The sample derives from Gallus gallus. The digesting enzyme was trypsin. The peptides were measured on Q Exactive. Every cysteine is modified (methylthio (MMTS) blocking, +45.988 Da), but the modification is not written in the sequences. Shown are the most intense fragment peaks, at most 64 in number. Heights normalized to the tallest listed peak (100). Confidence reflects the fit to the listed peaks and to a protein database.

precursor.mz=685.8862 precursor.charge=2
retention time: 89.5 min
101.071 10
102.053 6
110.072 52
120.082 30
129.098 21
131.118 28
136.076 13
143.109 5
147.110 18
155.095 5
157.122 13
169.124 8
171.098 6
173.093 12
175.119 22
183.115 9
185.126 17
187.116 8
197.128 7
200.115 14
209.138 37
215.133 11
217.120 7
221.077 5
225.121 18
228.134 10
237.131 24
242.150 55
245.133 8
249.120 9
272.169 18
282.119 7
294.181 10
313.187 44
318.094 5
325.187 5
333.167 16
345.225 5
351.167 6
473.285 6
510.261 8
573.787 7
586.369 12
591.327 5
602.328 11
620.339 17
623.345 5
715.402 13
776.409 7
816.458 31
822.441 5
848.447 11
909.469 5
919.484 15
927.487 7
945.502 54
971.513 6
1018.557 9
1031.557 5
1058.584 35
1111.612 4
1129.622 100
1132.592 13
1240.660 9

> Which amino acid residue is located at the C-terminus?
R, arginine.

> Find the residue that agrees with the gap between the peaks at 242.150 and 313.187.
The gap comes to 71.037. The residue that fits is alanine (A), residue mass 71.037.

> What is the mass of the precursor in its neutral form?
In daltons, 1369.758, from (m/z − 1.00728) × 2.

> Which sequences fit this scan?
IQALETELQAVR
Confidence: 99%
Alternative assignments: none

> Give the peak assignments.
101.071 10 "imm(Q)"
102.053 6 "n/a"
110.072 52 "n/a"
120.082 30 "n/a"
129.098 21 "n/a"
131.118 28 "n/a"
136.076 13 "n/a"
143.109 5 "n/a"
147.110 18 "n/a"
155.095 5 "n/a"
157.122 13 "n/a"
169.124 8 "n/a"
171.098 6 "n/a"
173.093 12 "n/a"
175.119 22 "y(1)"
183.115 9 "n/a"
185.126 17 "n/a"
187.116 8 "n/a"
197.128 7 "n/a"
200.115 14 "n/a"
209.138 37 "n/a"
215.133 11 "n/a"
217.120 7 "n/a"
221.077 5 "n/a"
225.121 18 "b(2)-NH3"
228.134 10 "n/a"
237.131 24 "n/a"
242.150 55 "b(2)"
245.133 8 "n/a"
249.120 9 "n/a"
272.169 18 "n/a"
282.119 7 "n/a"
294.181 10 "n/a"
313.187 44 "b(3)"
318.094 5 "n/a"
325.187 5 "n/a"
333.167 16 "n/a"
345.225 5 "y(3)"
351.167 6 "n/a"
473.285 6 "y(4)"
510.261 8 "n/a"
573.787 7 "n/a"
586.369 12 "y(5)"
591.327 5 "n/a"
602.328 11 "n/a"
620.339 17 "y(11)-H2O^2+"
623.345 5 "n/a"
715.402 13 "n/a"
776.409 7 "n/a"
816.458 31 "y(7)"
822.441 5 "n/a"
848.447 11 "n/a"
909.469 5 "n/a"
919.484 15 "n/a"
927.487 7 "y(8)-H2O"
945.502 54 "y(8)"
971.513 6 "n/a"
1018.557 9 "n/a"
1031.557 5 "n/a"
1058.584 35 "y(9)"
1111.612 4 "y(10)-H2O"
1129.622 100 "y(10)"
1132.592 13 "n/a"
1240.660 9 "y(11)-NH3"

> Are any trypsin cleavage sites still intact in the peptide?
No, none.

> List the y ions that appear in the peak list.
y1, y3, y4, y5, y7, y8, y9 and y10.